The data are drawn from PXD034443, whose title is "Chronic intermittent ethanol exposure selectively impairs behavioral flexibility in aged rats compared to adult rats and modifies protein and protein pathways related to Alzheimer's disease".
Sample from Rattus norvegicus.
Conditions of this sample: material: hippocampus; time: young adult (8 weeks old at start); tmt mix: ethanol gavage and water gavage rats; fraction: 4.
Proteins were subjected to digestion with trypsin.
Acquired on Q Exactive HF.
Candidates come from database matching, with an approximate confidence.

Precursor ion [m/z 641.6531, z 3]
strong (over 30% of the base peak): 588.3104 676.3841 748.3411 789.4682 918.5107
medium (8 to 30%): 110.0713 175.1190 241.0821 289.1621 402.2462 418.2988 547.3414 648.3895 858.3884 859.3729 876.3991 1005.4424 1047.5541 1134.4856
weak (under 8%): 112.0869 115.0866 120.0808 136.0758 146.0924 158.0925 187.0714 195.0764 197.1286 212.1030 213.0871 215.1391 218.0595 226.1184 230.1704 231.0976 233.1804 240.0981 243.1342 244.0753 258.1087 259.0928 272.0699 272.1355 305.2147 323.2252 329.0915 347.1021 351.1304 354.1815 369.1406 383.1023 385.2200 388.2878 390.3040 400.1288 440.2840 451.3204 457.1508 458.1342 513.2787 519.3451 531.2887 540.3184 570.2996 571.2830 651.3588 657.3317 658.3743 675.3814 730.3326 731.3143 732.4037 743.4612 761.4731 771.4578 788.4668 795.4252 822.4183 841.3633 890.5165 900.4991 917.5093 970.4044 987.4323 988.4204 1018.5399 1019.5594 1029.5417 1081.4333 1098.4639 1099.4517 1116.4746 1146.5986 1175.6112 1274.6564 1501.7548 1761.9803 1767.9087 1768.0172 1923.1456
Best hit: [TMTpro]-IEELEEQC[Carbamidomethyl]GEINR (99%)
Modifications: a TMTpro tag on the N-terminus and carbamidomethylation on C8
Theoretical neutral mass: 1921.9376 Da
Mass error: -0.1 ppm
Share of listed intensity explained: 82%
Cleavages seen: 12 of 12
Protein match: Homer protein homolog 2 (Homer2, O88801)
Protein positions: 229-241
Taxon: Rattus norvegicus
Order not shown by the fragments: none
Labelled peaks:
- 112.0869: imm(R-NH3)
- 158.0925: y1-NH3
- 175.1190: y1
- 187.0714: internal GE
- 215.1391: internal EL-CO
- 218.0595: internal C[Carbamidomethyl]G
- 231.0976: internal EE-CO
- 240.0981: internal EQ-H2O
- 241.0821: internal EE-H2O
- 243.1342: internal EL
- 258.1087: internal EQ
- 259.0928: internal EE
- 272.1355: y2-NH3
- 289.1621: y2
- 305.2147: intact tag
- 329.0915: internal C[Carbamidomethyl]GE-H2O
- 347.1021: internal C[Carbamidomethyl]GE
- 385.2200: y3-NH3
- 390.3040: a1
- 402.2462: y3
- 418.2988: b1
- 513.2787: y4-H2O
- 519.3451: a2
- 531.2887: y4
- 547.3414: b2
- 570.2996: y5-H2O
- 571.2830: y5-NH3
- 588.3104: y5
- 648.3895: a3
- 658.3743: b3-H2O
- 676.3841: b3
- 730.3326: y6-H2O
- 731.3143: y6-NH3
- 748.3411: y6
- 761.4731: a4
- 771.4578: b4-H2O
- 789.4682: b4
- 858.3884: y7-H2O
- 859.3729: y7-NH3
- 876.3991: y7
- 890.5165: a5
- 900.4991: b5-H2O
- 918.5107: b5
- 987.4323: y8-H2O
- 988.4204: y8-NH3
- 1005.4424: y8
- 1019.5594: a6
- 1029.5417: b6-H2O
- 1047.5541: b6
- 1116.4746: y9-H2O
- 1134.4856: y9
- 1175.6112: b7